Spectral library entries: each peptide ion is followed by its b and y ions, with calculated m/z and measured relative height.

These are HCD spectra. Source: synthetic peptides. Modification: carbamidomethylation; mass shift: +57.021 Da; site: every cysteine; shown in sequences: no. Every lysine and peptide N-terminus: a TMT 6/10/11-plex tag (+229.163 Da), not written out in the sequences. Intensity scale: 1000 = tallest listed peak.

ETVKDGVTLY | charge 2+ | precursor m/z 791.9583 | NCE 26
182.081 10 y1
295.165 20 y2
359.213 110 b1
396.213 10 y3
460.260 40 b2
516.310 1000 b5++
544.821 70 b6++
559.329 50 b3
594.355 470 b7++
644.879 630 b8++
701.421 910 b9++
916.587 20 b4
1024.588 60 y7
1031.614 50 b5
1088.635 20 b6
1123.656 20 y8
1187.704 50 b7
1224.704 80 y9

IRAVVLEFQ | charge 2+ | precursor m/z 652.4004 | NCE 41
147.076 1000 y1
294.145 350 y2
335.234 200 b4++
343.254 130 b1
384.768 420 b5++
441.310 490 b6++
499.355 140 b2
505.832 890 b7++
570.393 90 b3
579.366 70 b8++
669.461 290 b4
768.529 590 b5
881.613 410 b6
961.547 30 y8
1010.656 750 b7
1157.724 20 b8

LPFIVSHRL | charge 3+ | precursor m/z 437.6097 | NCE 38
213.135 40 y3++
256.651 50 y4++
288.203 50 y2
343.254 1000 b1
425.262 100 y3
440.307 150 b2
512.294 460 y4
587.375 630 b3
611.362 400 y5
700.460 100 b4
724.446 40 y6

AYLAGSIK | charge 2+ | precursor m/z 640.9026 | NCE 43
301.207 1000 b1
376.276 600 y1
464.271 730 b2
489.360 150 y2
576.392 120 y3
577.355 350 b3
633.413 260 y4
648.392 180 b4
704.450 250 y5
705.413 150 b5
792.445 170 b6
817.534 100 y6
905.529 30 b7
980.598 80 y7

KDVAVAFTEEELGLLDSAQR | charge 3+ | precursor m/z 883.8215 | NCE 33
175.119 80 y1
303.178 30 y2
351.731 350 b2++
374.215 40 y3
401.265 140 b3++
436.784 410 b4++
461.247 460 y4
486.318 650 b5++
521.837 1000 b6++
576.274 190 y5
587.428 20 b1
595.371 520 b7++
645.895 300 b8++
689.358 260 y6
702.455 60 b2
710.416 370 b9++
774.937 490 b10++
801.523 40 b3
802.442 130 y7
839.459 710 b11++
859.463 680 y8
872.561 100 b4
896.001 190 b12++
924.511 210 b13++
971.629 100 b5
972.547 260 y9
981.053 40 b14++
1037.595 20 b15++
1042.666 120 b6
1095.109 30 b16++
1101.590 160 y10
1189.734 70 b7
1230.632 140 y11
1238.173 10 b19++
1290.782 20 b8
1359.675 80 y12
1460.723 90 y13
1607.791 30 y14
1678.828 30 y15

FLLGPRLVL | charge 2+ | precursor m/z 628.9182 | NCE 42
132.102 60 y1
231.170 220 y2
377.239 1000 b1
457.295 900 b6++
490.323 960 b2
513.837 110 b7++
563.371 100 b8++
597.408 120 y5
603.407 810 b3
654.430 340 y6
660.428 720 b4
757.481 40 b5
767.514 290 y7
880.598 260 y8

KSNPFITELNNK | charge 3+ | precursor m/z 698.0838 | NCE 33
294.218 20 b1++
337.734 30 b2++
359.226 10 y4++
376.276 140 y1
394.755 360 b3++
443.282 150 b4++
474.272 10 y6++
490.319 200 y2
516.816 1000 b5++
573.358 670 b6++
587.428 20 b1
604.362 460 y3
623.882 340 b7++
652.874 30 y9++
688.403 660 b8++
717.446 300 y4
744.945 180 b9++
788.503 110 b3
801.966 80 b10++
846.488 150 y5
858.988 30 b11++
947.536 340 y6
1032.624 40 b5
1060.620 110 y7
1145.708 30 b6
1207.688 20 y8
1246.756 10 b7
1304.741 30 y9
1375.799 20 b8

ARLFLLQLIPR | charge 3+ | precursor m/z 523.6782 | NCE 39
175.119 260 y1
229.158 180 b2++
272.172 310 y2
285.700 30 b3++
301.207 10 b1
359.234 110 b4++
385.256 140 y3
415.776 160 b5++
472.318 240 b6++
498.340 360 y4
536.347 1000 b7++
570.393 20 b3
592.889 610 b8++
626.398 390 y5
634.914 10 y10++
649.432 170 b9++
697.958 30 b10++
717.461 30 b4
739.482 250 y6
830.545 40 b5
852.567 70 y7
943.629 40 b6
999.635 40 y8
1071.688 60 b7
1112.719 20 y9
1184.772 30 b8

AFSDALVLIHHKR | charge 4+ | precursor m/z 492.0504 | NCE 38
175.119 130 y1
269.503 30 y4+++
301.207 120 b1
307.198 20 y5+++
335.222 80 y3++
344.892 20 y6+++
377.915 20 y7+++
403.751 330 y4++
415.610 10 y8+++
448.276 130 b2
460.293 470 y5++
516.835 1000 y6++
532.377 10 y2
535.308 70 b3
566.369 960 y7++
622.911 210 y8++
650.335 870 b4
658.430 60 y9++
669.436 40 y3
715.943 20 y10++
721.372 590 b5
834.456 190 b6
919.579 10 y5
933.524 20 b7

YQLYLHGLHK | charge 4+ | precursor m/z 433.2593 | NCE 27
257.171 90 y2++
274.171 90 y5+++
311.866 80 y6+++
313.713 10 y3++
342.224 200 y4++
366.220 120 y7+++
376.276 210 y1
393.234 140 b1
403.915 30 y8+++
410.753 1000 y5++
452.254 20 b9+++
467.295 820 y6++
513.335 180 y2
521.292 640 b2
524.295 20 b6++
548.827 640 y7++
552.806 50 b7++
605.369 120 y8++
609.348 20 b8++
626.419 40 y3
634.376 360 b3
683.440 130 y4
797.440 70 b4
910.524 10 b5

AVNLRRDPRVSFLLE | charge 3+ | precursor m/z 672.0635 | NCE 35
148.060 80 y1
261.145 80 y2
392.256 80 b5++
470.306 240 b6++
514.319 40 b3
527.820 920 b7++
576.346 80 b8++
783.504 80 b5
960.551 1000 y8

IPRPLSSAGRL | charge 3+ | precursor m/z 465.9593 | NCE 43
132.102 70 y1
288.203 20 y2
298.708 170 b3++
343.254 1000 b1
345.224 20 y3
347.234 10 b4++
400.735 10 y8++
403.776 20 b5++
416.262 60 y4
490.808 60 b7++
503.294 80 y5
526.327 60 b8++
527.312 100 y10++
554.837 110 b9++
590.326 390 y6
703.410 100 y7
800.462 220 y8

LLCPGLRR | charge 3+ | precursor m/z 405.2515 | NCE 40
175.119 560 y1
222.656 10 y3++
299.693 140 y5++
331.220 20 y2
343.254 1000 b1
379.708 80 y6++
436.250 60 y7++
456.338 530 b2
501.326 40 y4
598.378 120 y5
616.369 110 b3
758.409 40 y6
770.443 30 b5
871.493 30 y7

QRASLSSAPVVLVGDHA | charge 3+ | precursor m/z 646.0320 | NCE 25
227.114 333 y2
613.856 333 b10++
663.391 667 b11++
719.933 667 b12++
855.491 1000 b15++